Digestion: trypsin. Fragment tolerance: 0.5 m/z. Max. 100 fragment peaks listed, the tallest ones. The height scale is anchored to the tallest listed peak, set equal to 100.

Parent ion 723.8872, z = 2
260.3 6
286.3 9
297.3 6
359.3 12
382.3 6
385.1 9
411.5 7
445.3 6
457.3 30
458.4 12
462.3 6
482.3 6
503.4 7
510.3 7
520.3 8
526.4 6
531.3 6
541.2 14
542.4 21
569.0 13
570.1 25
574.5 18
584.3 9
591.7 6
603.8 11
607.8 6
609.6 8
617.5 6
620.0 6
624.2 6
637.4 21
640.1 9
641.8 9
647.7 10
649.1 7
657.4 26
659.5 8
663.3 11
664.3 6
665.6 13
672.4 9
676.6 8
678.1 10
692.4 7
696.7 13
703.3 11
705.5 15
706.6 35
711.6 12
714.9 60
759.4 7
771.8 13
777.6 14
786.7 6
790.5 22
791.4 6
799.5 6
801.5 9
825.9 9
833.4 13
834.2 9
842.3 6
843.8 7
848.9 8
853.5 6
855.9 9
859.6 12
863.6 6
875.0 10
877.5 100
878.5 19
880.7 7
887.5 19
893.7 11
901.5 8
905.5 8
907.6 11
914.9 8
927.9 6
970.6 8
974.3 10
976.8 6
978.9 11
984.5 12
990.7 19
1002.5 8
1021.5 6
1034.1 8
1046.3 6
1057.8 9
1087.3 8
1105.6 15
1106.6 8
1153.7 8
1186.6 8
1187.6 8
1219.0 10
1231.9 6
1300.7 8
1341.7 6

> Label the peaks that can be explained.
y2+ = 260.3; y3+ = 359.3; b4+ = 457.3; b4+ iso1 = 458.4; a5+ = 542.4; y5+ = 574.5; b6+ = 657.4; y6+ = 703.3; precursor-H2O++ = 714.9; y7+ = 790.5; y7+ iso1 = 791.4; y8+ = 877.5; y8+ iso1 = 878.5; y9+ = 990.7; y10+ = 1105.6; y10+ iso1 = 1106.6; b11+ = 1187.6; b12+ = 1300.7

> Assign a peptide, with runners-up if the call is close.
DLLDISSETNVLK
Chance of being right: 0.99

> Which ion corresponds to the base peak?
m/z 877.5, ion y8+, the last 8 residues (SSETNVLK), charge 1+.

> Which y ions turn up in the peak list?
y2, y3, y5, y6, y7, y8, y9 and y10.